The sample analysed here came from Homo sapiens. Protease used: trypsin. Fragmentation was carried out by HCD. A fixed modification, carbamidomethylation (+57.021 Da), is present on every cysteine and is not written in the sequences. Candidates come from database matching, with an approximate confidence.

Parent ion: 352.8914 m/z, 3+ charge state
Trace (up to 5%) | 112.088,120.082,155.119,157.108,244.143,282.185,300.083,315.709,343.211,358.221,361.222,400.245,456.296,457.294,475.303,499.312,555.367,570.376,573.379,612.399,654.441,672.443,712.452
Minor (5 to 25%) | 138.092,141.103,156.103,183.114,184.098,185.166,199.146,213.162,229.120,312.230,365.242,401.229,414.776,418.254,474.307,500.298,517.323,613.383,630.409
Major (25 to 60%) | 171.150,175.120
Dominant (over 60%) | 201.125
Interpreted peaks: 175.120: y1, 418.254: y3, 517.323: y4, 630.409: y5, 315.709: y5^2+, 365.242: y6^2+, 414.776: y7^2+, 229.120: b2, 157.108: y1-H2O, 400.245: y3-H2O, 401.229: y3-NH3, 499.312: y4-H2O, 500.298: y4-NH3, 612.399: y5-H2O, 613.383: y5-NH3, 712.452: y6-NH3, 201.125: a2, 171.150: internal VV-CO, 185.166: internal LV-CO, 199.146: internal VV, 213.162: internal LV, 244.143: internal SR, 312.230: internal LVV, 343.211: internal VSR, 456.296: internal LVSR, 112.088: immonium R-NH3
Top candidate: DLVVLVSRR (prob. 99%)
Formula: C46H85N15O13
Backbone bonds with an ion: 6 of 8
Taxon: Homo sapiens